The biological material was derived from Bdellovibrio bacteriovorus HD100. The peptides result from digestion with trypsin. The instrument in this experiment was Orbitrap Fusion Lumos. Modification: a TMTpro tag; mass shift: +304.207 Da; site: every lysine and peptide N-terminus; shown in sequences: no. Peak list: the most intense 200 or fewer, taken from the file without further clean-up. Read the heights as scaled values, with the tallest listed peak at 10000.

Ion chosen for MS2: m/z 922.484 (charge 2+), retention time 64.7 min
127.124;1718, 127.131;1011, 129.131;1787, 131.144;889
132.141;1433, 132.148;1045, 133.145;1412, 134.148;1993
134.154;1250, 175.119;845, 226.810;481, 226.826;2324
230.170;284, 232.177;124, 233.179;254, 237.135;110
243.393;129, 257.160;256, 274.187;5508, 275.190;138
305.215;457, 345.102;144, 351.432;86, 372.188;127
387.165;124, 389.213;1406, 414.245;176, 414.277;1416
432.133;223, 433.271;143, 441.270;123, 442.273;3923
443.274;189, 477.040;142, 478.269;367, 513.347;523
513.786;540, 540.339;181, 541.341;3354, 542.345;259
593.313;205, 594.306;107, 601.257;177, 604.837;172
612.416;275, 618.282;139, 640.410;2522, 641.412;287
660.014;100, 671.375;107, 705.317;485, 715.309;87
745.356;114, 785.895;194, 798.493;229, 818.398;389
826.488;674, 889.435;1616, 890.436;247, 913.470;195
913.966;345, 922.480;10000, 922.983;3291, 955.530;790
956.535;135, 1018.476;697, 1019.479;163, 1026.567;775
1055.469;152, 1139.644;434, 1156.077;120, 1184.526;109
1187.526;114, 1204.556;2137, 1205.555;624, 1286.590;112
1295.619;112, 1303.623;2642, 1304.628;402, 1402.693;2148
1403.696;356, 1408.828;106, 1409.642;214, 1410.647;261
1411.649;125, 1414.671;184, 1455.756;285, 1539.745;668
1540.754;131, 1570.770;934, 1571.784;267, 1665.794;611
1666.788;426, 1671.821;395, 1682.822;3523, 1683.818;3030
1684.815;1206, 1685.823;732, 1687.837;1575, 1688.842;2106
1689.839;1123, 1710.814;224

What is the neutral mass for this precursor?
The expression (m/z − 1.00728) × 2 evaluates to 1842.953 Da.

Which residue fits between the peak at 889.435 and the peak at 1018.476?
Observed difference: 129.041. Matching residue: glutamate (E). Residue mass: 129.043.

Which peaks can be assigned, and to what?
175.12  y1
274.19  y2
389.21  y3
618.28  y5
705.32  y6
818.40  y7
889.44  y8
1018.48  y9
1204.56  y10
1303.62  y11
1402.69  y12
442.27  b1
541.34  b2
640.41  b3
826.49  b4
955.53  b5
1026.57  b6
513.79  b6^2
1139.64  b7
1455.76  b10
1570.77  b11
785.90  b11^2
257.16  y2-17
372.19  y3-17
601.26  y5-17
1187.53  y10-17
1286.59  y11-17
604.84  b8-18^2
414.28  a1
513.35  a2
612.42  a3
798.49  a4
913.47  precursor-18^2
913.97  precursor-17^2
922.48  precursor^2
345.10  internal-NDD
387.17  internal-WEA
432.13  internal-SNDD
305.22  whole tag
127.12  reporter ion
127.13  reporter ion
129.13  reporter ion
131.14  reporter ion
132.14  reporter ion
132.15  reporter ion
133.15  reporter ion
134.15  reporter ion
134.15  reporter ion
275.19  y2 13C
443.27  b1 13C
542.35  b2 13C
641.41  b3 13C
890.44  y8 13C
922.98  precursor^2 13C
956.54  b5 13C
1019.48  y9 13C
1205.56  y10 13C
1304.63  y11 13C
1403.70  y12 13C
1571.78  b11 13C

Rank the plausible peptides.
HVVWEALSNDDVR
Confidence in the match: 0.99
Other possibilities: nothing close

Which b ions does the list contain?
b1, b2, b3, b4, b5, b6, b7, b10 and b11.

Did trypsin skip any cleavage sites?
No missed sites.

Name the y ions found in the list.
y1, y2, y3, y5, y6, y7, y8, y9, y10, y11 and y12.